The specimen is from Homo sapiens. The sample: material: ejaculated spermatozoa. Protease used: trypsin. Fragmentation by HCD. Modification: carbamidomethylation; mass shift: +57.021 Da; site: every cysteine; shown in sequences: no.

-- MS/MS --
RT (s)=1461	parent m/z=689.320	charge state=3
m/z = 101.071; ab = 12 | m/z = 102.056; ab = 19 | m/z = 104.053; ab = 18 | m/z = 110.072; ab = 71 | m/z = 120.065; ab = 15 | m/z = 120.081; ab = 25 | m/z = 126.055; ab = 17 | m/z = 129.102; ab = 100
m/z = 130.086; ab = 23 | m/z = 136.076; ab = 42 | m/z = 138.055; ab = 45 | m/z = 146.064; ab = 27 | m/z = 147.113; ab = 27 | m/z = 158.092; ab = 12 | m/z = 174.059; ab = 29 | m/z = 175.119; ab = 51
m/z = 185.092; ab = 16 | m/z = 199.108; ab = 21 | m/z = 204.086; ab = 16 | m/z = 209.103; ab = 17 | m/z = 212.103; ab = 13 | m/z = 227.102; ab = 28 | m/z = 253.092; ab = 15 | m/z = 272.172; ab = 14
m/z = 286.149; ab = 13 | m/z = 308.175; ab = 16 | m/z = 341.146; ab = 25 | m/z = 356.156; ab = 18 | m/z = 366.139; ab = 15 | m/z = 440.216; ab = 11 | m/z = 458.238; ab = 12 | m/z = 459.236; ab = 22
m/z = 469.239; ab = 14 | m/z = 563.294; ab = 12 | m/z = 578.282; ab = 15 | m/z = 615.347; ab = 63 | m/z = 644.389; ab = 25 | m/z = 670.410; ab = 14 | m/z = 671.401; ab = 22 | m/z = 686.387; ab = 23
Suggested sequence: [Acetyl]-MDPEHAKPESSEAPSGNLK
Confidence in the match: 60%
Annotation: [(102.056, "E immonium"), (104.053, "M immonium"), (110.072, "H immonium"), (129.102, "y1-H2O"), (130.086, "y1-NH3"), (146.064, "a1"), (147.113, "y1"), (174.059, "b1"), (308.175, "y6++"), (356.156, "int(PSGN)"), (469.239, "int(PSGNL)"), (563.294, "int(PEHAK)"), (615.347, "y6"), (686.387, "y7")]